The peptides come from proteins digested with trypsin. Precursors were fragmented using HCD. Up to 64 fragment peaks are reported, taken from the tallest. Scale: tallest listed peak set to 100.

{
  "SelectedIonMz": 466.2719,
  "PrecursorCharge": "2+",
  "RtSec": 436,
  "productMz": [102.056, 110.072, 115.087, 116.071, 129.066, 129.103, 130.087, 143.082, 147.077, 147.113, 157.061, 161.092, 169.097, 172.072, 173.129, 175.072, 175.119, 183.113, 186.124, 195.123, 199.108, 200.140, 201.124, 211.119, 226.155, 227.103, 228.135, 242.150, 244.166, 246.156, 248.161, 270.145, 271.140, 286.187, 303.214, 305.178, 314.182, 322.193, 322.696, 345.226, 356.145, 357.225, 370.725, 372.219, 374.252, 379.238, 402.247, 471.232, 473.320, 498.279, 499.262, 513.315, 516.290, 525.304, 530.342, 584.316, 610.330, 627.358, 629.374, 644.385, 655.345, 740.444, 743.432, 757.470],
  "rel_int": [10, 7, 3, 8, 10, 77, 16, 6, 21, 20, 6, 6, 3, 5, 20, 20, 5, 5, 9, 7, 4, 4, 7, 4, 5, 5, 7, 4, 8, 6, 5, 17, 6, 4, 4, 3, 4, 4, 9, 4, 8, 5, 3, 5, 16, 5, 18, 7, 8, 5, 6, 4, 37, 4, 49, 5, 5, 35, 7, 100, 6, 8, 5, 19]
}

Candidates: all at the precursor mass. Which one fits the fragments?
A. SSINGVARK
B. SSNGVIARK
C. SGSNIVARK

Candidate A. For the b and y ions, the match counts are 10 for A, 6 for B and 4 for C.

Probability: 0.99
Peak annotations: 129.10 [y1-H2O], 130.09 [y1-NH3], 147.08 [a2], 147.11 [y1], 157.06 [b2-H2O], 172.07 [internal NG], 173.13 [internal SI-CO], 175.07 [b2], 183.11 [internal SI-H2O], 200.14 [internal IN-CO], 201.12 [internal SI], 228.14 [internal IN], 270.15 [b3-H2O], 271.14 [internal NGV], 286.19 [y2-NH3], 303.21 [y2], 314.18 [y6-NH3(2+)], 322.70 [y6(2+)], 357.23 [y3-NH3], 370.73 [y7-NH3(2+)], 374.25 [y3], 379.24 [y7(2+)], 473.32 [y4], 513.32 [y5-NH3], 530.34 [y5], 627.36 [y6-NH3], 644.39 [y6], 740.44 [y7-NH3], 757.47 [y7]